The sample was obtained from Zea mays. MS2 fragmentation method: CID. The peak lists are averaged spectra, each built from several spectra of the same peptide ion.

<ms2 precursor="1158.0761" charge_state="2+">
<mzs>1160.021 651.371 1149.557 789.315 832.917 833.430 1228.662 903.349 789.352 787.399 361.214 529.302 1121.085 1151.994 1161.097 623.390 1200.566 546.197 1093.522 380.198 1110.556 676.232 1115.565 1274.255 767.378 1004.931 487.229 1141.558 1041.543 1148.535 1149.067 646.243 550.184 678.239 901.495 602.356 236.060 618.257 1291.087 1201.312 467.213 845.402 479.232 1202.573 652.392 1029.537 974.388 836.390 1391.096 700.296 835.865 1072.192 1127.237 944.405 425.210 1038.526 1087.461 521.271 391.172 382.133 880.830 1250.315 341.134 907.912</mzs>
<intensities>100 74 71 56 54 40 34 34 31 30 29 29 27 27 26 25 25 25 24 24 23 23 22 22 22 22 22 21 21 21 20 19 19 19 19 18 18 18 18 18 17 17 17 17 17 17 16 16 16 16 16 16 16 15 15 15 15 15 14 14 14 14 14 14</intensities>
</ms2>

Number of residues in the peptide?
Length: 21 residues.

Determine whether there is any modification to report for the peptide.
No, there is none to report.

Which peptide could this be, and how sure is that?
DHEYMLNALLSQLGSNPASVR (very strong, 99%)

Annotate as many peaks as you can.
361.214	y3
382.133	b3
529.302	y5
676.232	b5
787.399	y8
789.315	b6
903.349	b7
974.388	b8
1087.461	b9
1115.565	y11
1149.067	p-H2O^2
1149.557	p-NH3^2
1200.566	b10
1228.662	y12

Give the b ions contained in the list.
b3, b5, b6, b7, b8, b9 and b10.

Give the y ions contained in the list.
y3, y5, y8, y11 and y12.

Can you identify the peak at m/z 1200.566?
It is b10 at m/z 1200.566: the first 10 residues (DHEYMLNALL), charge 1+.